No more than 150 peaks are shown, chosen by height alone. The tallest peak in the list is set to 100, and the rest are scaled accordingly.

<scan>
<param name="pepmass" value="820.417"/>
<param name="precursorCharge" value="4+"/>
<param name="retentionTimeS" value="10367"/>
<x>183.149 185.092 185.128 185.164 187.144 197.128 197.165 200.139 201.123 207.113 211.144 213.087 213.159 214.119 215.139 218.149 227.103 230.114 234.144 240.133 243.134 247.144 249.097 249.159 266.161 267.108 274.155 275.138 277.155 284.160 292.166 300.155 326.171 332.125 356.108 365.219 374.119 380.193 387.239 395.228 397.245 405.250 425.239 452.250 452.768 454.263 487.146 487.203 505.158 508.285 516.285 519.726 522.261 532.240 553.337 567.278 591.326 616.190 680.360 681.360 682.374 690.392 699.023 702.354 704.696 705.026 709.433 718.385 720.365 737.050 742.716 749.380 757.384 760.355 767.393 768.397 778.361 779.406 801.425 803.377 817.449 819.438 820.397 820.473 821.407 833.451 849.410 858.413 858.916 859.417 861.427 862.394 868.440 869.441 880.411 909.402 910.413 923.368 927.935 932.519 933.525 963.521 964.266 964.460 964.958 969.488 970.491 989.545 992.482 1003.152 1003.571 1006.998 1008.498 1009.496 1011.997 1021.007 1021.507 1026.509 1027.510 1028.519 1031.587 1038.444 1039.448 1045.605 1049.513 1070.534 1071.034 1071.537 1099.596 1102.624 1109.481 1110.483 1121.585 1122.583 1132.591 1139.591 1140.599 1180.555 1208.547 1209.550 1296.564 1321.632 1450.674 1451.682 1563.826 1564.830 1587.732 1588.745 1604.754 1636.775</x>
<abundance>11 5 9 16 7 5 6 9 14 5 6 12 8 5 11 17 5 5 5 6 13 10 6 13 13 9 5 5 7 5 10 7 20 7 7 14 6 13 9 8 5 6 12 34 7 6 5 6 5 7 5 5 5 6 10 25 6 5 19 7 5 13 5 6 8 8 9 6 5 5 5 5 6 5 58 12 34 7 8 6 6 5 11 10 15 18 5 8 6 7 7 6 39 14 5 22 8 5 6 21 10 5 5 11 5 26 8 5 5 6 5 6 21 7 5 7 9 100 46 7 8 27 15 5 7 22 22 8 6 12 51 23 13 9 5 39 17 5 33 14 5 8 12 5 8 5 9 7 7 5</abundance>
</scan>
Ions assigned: y2 = 218.149 | y3 = 365.219 | y4 = 452.250 | y5 = 567.278 | y6 = 680.360 | y7 = 767.393 | y8 = 868.440 | y9 = 969.488 | y10 = 1026.509 | y11 = 1139.591 | y15 = 1563.826 | b2 = 292.166 | b3 = 405.250 | b6 = 778.361 | b7 = 909.402 | b8 = 1038.444 | b8^2 = 519.726 | b9 = 1109.481 | b10 = 1208.547 | b11 = 1321.632 | b12 = 1450.674 | b13 = 1587.732 | b14^2 = 858.413 | b16^2 = 964.460 | b17^2 = 1021.007 | b18^2 = 1070.534 | y2-H2O = 200.139 | y2-NH3 = 201.123 | y7-H2O = 749.380 | y10-H2O = 1008.498 | y11-H2O = 1121.585 | b2-H2O = 274.155 | b2-NH3 = 275.138 | b3-H2O = 387.239 | b4-H2O = 516.285 | b6-H2O = 760.355 | b14-H2O^2 = 849.410 | b17-H2O^2 = 1011.997 | a10 = 1180.555 | internal-PD-CO = 185.092 | internal-VL-CO = 185.164 | internal-PD = 213.087 | internal-VL = 213.159 | internal-LE-CO = 215.139 | internal-LE = 243.134 | internal-EH-H2O = 249.097 | internal-YL-CO = 249.159 | internal-HK = 266.161 | internal-EH = 267.108 | internal-YL = 277.155 | internal-EAV = 300.155 | internal-PDL = 326.171 | internal-MEA = 332.125 | internal-EED-H2O = 356.108 | internal-EED = 374.119 | internal-LEH = 380.193 | internal-PDLV = 425.239 | internal-KPDL = 454.263 | internal-LEED = 487.203 | internal-EEDM = 505.158 | internal-LEHK = 508.285 | y6 M+1 = 681.360 | y7 M+1 = 768.397 | b14^2 M+1 = 858.916 | b14^2 M+2 = 859.417 | y8 M+1 = 869.441 | b7 M+1 = 910.413 | b16^2 M+1 = 964.958 | y9 M+1 = 970.491 | y10-H2O M+1 = 1009.496 | b17^2 M+1 = 1021.507 | y10 M+1 = 1027.510 | y10 M+2 = 1028.519 | b8 M+1 = 1039.448 | b18^2 M+1 = 1071.034 | b18^2 M+2 = 1071.537 | b9 M+1 = 1110.483 | y11-H2O M+1 = 1122.583 | y11 M+1 = 1140.599 | b10 M+1 = 1209.550 | b12 M+1 = 1451.682 | y15 M+1 = 1564.830 | b13 M+1 = 1588.745
Suggested sequence: KYLEEDMEAVLEHKPDLVIGTTSLDSFAK
Confidence in the match: 99%
Formula: C146H232N34O49S
Bonds covered: 23 of 28
From protein: Chlorophyllide reductase, BchY subunit (bchY, Q8KBG1)
Taxon: Chlorobaculum tepidum
Measured neutral mass: 3277.639 Da

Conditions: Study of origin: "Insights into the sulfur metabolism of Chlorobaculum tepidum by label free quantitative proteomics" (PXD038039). Organism: Chlorobaculum tepidum TLS. Conditions of this sample: material: whole cell lysate; time: 20 hours post incubation. The digest was prepared with trypsin. Note that fragmentation was by HCD.